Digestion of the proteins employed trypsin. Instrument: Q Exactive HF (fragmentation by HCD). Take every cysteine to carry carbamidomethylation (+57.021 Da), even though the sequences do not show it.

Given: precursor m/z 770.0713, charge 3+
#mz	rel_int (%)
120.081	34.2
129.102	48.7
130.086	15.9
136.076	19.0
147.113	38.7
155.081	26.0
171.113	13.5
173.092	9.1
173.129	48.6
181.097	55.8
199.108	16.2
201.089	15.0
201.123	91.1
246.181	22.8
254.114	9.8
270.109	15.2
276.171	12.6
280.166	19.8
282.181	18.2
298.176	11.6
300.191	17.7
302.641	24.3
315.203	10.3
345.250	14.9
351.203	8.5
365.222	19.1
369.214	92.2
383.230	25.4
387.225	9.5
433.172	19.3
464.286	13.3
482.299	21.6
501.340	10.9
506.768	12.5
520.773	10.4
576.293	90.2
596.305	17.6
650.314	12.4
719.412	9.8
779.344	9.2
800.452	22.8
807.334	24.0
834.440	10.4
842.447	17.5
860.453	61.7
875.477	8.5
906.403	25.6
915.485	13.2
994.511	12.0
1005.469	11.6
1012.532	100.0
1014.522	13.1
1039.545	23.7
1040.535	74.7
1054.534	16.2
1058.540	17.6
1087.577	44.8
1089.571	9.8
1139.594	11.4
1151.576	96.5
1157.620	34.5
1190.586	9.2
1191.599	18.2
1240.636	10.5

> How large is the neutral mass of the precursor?
2307.192 Da = 3 × (m/z − 1.00728).

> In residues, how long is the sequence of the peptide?
Peptide length = 22 residues.

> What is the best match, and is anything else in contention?
FKATDSPLPTVPGYDM[Oxidation]AGVVVK
ID confidence: 99%

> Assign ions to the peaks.
1151.576 -> y11, 201.123 -> internal TV, 576.293 -> y11^2+, 1040.535 -> b10-H2O, 860.453 -> b8, 181.097 -> internal PT-H2O, 129.102 -> y1-H2O, 173.129 -> y3^2+, 1087.577 -> y11-CH4SO, 147.113 -> y1, 1157.620 -> b11, 120.081 -> Imm-F, 155.081 -> internal PG, 246.181 -> y2, 280.166 -> internal SPL-H2O, 433.172 -> internal PGYD, 136.076 -> Imm-Y, 842.447 -> b8-H2O, 199.108 -> internal PT, 130.086 -> y1-NH3, 345.250 -> y3, 171.113 -> internal PT-CO, 276.171 -> b2, 650.314 -> b6, 298.176 -> internal SPL, 501.340 -> y5, 834.440 -> y8, 520.773 -> b10-H2O^2+, 719.412 -> y7, 173.092 -> internal AT

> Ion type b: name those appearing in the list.
b2, b6, b8 and b11.

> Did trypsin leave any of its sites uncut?
Total missed: 1 (after K2).

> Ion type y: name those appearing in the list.
y1, y2, y3, y5, y7, y8 and y11.

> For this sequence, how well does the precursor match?
Calculated m/z: 770.0680; error: +4.3 ppm.